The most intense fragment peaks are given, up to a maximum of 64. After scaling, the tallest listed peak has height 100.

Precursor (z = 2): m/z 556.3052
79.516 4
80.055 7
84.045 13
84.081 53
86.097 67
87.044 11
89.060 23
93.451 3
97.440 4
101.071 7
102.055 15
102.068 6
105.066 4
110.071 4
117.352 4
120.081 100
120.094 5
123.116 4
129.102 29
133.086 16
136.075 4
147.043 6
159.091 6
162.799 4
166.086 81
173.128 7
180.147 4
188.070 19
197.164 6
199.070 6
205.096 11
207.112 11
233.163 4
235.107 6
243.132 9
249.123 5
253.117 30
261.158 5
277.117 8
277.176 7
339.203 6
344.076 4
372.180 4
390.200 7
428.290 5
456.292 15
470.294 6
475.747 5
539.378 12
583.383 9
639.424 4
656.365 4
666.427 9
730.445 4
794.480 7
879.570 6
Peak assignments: 84.045 [E-H2O immonium], 84.081 [K-NH3 immonium], 86.097 [L/I immonium], 102.055 [E immonium], 120.081 [F immonium], 166.086 [y1], 233.163 [internal LF-CO], 235.107 [y2-H2O], 243.132 [internal LE], 249.123 [internal FE-CO], 253.117 [y2], 261.158 [internal LF], 277.117 [internal FE], 390.200 [internal ELF], 470.294 [b4], 583.383 [b5], 730.445 [b6]
Interpretation: KVLELFESF
Probability: 99%
Also possible: none close
Calculated monoisotopic mass: 1110.5961 Da
Residues the ladder does not order: K1-E4

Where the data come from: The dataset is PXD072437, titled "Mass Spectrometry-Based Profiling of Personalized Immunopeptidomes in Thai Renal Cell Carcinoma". Sample source (organism): Homo sapiens. Peptides analyzed as is, no protease digest. Measured on Q Exactive HF.